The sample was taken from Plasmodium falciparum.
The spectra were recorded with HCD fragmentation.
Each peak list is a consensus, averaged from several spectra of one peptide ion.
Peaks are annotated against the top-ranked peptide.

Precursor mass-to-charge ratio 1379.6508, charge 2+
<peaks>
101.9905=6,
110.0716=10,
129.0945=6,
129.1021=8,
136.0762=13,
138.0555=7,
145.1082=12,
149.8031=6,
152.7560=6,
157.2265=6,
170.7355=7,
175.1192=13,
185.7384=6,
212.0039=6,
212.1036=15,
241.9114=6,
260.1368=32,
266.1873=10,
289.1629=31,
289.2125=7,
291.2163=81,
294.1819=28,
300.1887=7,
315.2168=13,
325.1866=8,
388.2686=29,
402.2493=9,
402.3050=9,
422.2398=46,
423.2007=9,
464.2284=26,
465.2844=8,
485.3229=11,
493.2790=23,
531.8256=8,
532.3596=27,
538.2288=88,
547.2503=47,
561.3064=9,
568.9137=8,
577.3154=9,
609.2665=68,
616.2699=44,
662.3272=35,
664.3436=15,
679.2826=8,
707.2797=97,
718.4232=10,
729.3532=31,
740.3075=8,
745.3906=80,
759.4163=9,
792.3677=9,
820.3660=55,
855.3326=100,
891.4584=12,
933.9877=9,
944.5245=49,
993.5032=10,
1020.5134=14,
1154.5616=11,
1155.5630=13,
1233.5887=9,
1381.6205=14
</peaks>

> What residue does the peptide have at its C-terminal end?
Residue: lysine (K).

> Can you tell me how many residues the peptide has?
21 amino acid residues.

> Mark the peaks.
mz,ion
291.2163,y1 +K[iTRAQ4plex]
532.3596,y3 +LQ
718.4232,y5 +GE
944.5245,y7 +PE
260.1368,b1 +[iTRAQ4plex]-D
423.2007,b2 +Y
538.2288,b3 +D
609.2665,b4 +A
740.3075,b5 +M
855.3326,b6 +D
402.2493,y2-NH3
136.0762,Imm-Y
145.1082,tag ion

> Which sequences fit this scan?
[iTRAQ4plex]-DYDAMDPNTLFVQC[Carbamidomethyl]PEGELQK[iTRAQ4plex], very strong

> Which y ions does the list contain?
y1, y3, y5 and y7.